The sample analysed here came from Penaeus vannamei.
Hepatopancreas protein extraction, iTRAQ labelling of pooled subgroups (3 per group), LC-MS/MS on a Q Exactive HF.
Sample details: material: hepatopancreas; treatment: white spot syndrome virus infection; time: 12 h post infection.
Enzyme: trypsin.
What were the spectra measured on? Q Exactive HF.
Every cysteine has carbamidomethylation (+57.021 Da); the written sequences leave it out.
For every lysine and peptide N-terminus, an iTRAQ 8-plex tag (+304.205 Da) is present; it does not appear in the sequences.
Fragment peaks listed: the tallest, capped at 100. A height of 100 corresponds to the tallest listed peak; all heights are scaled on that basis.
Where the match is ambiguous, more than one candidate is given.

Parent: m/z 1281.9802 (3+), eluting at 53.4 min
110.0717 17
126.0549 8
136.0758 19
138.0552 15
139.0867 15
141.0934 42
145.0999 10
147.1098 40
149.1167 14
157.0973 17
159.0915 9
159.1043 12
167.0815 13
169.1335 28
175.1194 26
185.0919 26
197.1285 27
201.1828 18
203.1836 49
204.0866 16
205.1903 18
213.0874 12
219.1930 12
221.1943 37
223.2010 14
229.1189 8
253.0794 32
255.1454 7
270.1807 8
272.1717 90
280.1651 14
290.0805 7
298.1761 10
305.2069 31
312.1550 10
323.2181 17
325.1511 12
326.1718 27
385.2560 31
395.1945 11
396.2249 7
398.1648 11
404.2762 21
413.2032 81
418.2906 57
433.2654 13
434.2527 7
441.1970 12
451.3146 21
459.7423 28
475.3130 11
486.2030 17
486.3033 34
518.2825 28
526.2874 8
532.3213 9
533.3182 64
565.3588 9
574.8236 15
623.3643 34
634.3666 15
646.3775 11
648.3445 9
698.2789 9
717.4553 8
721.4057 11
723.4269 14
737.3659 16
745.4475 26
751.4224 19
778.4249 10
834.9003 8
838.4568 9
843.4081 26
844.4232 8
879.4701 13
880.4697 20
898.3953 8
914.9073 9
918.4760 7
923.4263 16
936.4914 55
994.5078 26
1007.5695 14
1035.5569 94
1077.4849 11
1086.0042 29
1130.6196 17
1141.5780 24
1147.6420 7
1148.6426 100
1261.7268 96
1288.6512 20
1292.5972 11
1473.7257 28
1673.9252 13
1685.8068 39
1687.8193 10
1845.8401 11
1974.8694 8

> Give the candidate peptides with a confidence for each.
- IDTSGTGVLLPSIDPVECPDGQFFNEQHTLPR: almost certain

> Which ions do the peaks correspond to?
110.0717 immonium H, 157.0973 internal-GV, 167.0815 internal-PS-H2O, 169.1335 internal-PV-CO, 175.1194 y1, 185.0919 internal-PS, 197.1285 internal-PV, 213.0874 internal-DP, 229.1189 internal-ID, 255.1454 y2-NH3, 270.1807 internal-GVL, 272.1717 y2, 280.1651 internal-LPS-H2O, 290.0805 internal-EC, 298.1761 internal-LPS, 312.1550 internal-DPV, 326.1718 internal-IDP, 385.2560 y3, 398.1648 internal-PDGQ, 413.2032 internal-PSID, 418.2906 b1, 441.1970 internal-DPVE, 486.2030 internal-PVEC, 486.3033 y4, 533.3182 b2, 623.3643 y5, 634.3666 b3, 698.2789 internal-PVECPD, 721.4057 b4, 737.3659 y12++, 751.4224 y6, 778.4249 b5, 834.9003 y14-NH3++, 843.4081 y14++, 879.4701 b6, 880.4697 y7, 914.9073 y15-NH3++, 918.4760 b7-H2O, 923.4263 y15++, 936.4914 b7, 994.5078 y8, 1007.5695 a8, 1035.5569 b8, 1077.4849 y18-NH3++, 1086.0042 y18++, 1130.6196 b9-H2O, 1141.5780 y9, 1148.6426 b9, 1261.7268 b10, 1288.6512 y10, 1473.7257 y12, 1673.9252 b14, 1685.8068 y14, 1845.8401 y15, 1974.8694 y16

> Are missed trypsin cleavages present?
None present.